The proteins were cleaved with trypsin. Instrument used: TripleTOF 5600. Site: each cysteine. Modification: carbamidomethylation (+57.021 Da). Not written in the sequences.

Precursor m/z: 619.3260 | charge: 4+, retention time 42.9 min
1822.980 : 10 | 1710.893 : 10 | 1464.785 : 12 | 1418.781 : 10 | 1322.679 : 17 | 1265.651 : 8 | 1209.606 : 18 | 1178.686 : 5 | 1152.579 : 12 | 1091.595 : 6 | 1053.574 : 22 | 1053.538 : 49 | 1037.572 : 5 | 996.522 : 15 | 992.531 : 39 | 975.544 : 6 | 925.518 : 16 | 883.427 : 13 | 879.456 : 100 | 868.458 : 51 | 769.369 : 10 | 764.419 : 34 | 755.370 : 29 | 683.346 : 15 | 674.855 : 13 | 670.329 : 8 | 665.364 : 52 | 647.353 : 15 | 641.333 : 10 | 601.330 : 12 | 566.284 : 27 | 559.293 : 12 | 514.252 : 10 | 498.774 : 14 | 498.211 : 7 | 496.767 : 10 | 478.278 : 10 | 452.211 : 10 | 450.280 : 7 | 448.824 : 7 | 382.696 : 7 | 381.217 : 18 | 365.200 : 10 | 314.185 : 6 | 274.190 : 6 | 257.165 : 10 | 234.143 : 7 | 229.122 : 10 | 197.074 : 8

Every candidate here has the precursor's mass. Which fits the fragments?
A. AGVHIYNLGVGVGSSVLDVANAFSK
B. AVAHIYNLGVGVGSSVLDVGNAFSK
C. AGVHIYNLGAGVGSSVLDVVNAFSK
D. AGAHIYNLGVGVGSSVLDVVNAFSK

The answer is C.

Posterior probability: 99%
Ions assigned: 879.46 y8+, 665.36 y6+, 868.46 b8+, 1053.54 b11+, 992.53 y9+, 764.42 y7+, 755.37 b7+, 566.28 y5+, 381.22 y3+, 1209.61 b13+, 1322.68 y13+, 925.52 b9+, 683.35 b15-H2O++, 647.35 y6-H2O+, 996.52 b10+, 498.77 b10++, 1464.79 b16-H2O+, 1152.58 b12+, 365.20 b4+, 1710.89 b18+, 478.28 b5+, 496.77 y9++, 641.33 b6+, 1265.65 y12+, 450.28 a5+, 234.14 y2+, 975.54 y9-NH3+, 1091.60 y10+, 1178.69 y11+